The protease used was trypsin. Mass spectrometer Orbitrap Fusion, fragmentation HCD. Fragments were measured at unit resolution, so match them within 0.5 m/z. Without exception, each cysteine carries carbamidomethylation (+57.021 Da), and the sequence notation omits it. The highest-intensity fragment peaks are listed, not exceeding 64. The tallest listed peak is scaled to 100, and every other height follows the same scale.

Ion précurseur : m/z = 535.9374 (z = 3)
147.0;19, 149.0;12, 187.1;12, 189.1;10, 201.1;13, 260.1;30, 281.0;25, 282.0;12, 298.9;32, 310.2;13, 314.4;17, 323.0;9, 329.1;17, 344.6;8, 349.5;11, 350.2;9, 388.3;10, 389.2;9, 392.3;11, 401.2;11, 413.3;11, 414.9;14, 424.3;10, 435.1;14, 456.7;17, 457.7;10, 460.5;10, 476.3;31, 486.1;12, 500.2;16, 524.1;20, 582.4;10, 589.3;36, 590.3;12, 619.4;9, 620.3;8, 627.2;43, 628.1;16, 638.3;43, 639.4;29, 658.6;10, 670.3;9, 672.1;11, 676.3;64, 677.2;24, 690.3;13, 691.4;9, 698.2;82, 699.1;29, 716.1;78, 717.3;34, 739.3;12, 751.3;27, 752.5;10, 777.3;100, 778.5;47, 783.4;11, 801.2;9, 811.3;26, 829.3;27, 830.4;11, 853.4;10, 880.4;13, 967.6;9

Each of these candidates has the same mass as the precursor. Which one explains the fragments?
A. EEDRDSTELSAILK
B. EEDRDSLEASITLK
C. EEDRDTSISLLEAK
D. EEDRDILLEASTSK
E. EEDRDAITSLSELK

The answer is EEDRDAITSLSELK, option E.

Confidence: very strong, 99%
Identified fragments:
y1	147.0
y2	260.1
y4	476.3
y5	589.3
y5 M+1	590.3
b5-H2O	627.2
y6	676.3
y6 M+1	677.2
b6-H2O	698.2
b6-H2O M+1	699.1
b6	716.1
b6 M+1	717.3
y13 2+	739.3
y7	777.3
y7 M+1	778.5
b7-H2O	811.3
b7	829.3
b7 M+1	830.4